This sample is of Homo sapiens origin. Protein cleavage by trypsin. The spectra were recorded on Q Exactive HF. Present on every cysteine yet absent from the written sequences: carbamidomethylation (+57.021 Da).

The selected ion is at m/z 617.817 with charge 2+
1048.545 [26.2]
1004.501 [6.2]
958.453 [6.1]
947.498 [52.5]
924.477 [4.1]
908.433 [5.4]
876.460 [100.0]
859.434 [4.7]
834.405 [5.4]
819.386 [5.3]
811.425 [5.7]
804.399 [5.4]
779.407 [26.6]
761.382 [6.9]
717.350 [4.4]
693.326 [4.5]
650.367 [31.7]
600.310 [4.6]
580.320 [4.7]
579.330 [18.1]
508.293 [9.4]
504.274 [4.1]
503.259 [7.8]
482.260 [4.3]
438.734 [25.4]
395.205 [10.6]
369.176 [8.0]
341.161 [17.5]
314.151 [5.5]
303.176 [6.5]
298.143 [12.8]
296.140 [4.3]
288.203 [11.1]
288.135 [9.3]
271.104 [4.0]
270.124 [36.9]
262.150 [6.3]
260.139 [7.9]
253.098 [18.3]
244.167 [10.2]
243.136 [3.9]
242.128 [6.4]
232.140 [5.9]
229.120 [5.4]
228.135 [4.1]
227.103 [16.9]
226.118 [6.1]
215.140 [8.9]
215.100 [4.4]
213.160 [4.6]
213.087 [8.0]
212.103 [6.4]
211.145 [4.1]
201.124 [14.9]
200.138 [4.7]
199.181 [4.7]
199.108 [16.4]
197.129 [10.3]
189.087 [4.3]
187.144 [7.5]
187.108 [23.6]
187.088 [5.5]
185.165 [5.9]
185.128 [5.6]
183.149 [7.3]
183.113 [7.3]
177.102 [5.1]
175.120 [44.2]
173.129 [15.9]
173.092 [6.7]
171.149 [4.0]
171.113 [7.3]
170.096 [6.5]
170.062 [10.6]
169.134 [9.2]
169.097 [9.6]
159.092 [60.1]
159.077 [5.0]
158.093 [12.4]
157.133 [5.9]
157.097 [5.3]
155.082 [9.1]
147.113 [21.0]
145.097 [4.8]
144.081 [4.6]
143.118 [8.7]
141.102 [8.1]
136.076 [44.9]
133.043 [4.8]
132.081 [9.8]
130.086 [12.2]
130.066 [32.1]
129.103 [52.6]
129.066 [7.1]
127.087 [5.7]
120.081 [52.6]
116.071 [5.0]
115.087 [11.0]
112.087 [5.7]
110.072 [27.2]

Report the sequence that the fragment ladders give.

Precursor: m/z 617.817; charge: 2+; neutral mass: 1233.619 Da.

Start at 19.018 (water plus a proton) and follow the y series from the C-terminus:
y1 175.120: +156.102 = R
y2 232.140: +57.020 = G
y3 395.205: +163.065 = Y
y4 508.293: +113.088 = L/I
y5 579.330: +71.037 = A
y6 650.367: +71.037 = A
y7 779.407: +129.040 = E
y8 876.460: +97.053 = P
y9 947.498: +71.038 = A
y10 1048.545: +101.047 = T
The last y ion falls 186.08 short of MH+, which corresponds to W

With a calculated mass of 1233.614 Da, WTAPEAALYGR is the matched peptide. The ladders do not distinguish L from I.

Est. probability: 0.98
Annotated peaks: 175.120 [y1 +R] | 232.140 [y2 +G] | 395.205 [y3 +Y] | 508.293 [y4 +L] | 579.330 [y5 +A] | 650.367 [y6 +A] | 779.407 [y7 +E] | 876.460 [y8 +P] | 438.734 [y8 2+] | 947.498 [y9 +A] | 1048.545 [y10 +T] | 288.135 [b2 +WT] | 158.093 [y1-NH3] | 859.434 [y8-NH3] | 270.124 [b2-H2O] | 341.161 [b3-H2O] | 260.139 [a2] | 141.102 [internal AP-CO] | 145.097 [internal TA-CO] | 155.082 [internal TA-H2O] | 157.133 [internal AL-CO] | 169.097 [internal AP] | 173.092 [internal TA] | 185.128 [internal AL] | 199.108 [internal PE-CO] | 227.103 [internal PE] | 298.143 [internal APE] | 369.176 [internal APEA] | 482.260 [internal PEAAL] | 112.087 [immonium R-NH3] | 136.076 [immonium Y] | 159.092 [immonium W]